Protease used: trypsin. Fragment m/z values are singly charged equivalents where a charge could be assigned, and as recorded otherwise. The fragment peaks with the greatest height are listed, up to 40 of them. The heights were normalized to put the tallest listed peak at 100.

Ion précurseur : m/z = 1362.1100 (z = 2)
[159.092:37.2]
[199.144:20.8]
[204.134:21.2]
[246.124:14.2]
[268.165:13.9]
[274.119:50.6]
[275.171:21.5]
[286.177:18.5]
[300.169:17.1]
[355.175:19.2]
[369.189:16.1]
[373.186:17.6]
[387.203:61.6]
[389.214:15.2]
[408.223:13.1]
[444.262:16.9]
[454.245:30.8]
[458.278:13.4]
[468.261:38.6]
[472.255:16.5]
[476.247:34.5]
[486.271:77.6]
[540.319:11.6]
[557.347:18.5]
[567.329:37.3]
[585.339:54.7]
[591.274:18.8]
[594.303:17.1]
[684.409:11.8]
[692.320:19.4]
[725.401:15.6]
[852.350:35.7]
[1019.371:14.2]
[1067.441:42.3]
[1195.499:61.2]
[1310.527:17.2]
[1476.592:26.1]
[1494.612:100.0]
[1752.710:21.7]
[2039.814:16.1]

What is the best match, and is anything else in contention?
VVSWLVSAEGSNPSDGASQC[Carbamidomethyl]TDSNAGK
Estimated probability: 99%
Next best: nothing close

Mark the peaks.
m/z 159.092: Imm-W
m/z 199.144: b2
m/z 204.134: y2
m/z 246.124: int(SW-CO)
m/z 268.165: b3-H2O
m/z 274.119: int(SW)
m/z 275.171: y3
m/z 286.177: b3
m/z 300.169: int(WL)
m/z 355.175: int(VSW-H2O)
m/z 373.186: int(VSW)
m/z 387.203: int(SWL)
m/z 389.214: y4
m/z 444.262: a4
m/z 454.245: b4-H2O
m/z 472.255: b4
m/z 476.247: y5
m/z 486.271: int(VSWL)
m/z 557.347: a5
m/z 567.329: b5-H2O
m/z 585.339: b5
m/z 591.274: y6
m/z 684.409: b6
m/z 692.320: y7
m/z 852.350: y8
m/z 1067.441: y10
m/z 1195.499: y12
m/z 1310.527: y13
m/z 1476.592: y15-H2O
m/z 1494.612: y15
m/z 1752.710: y18
m/z 2039.814: y21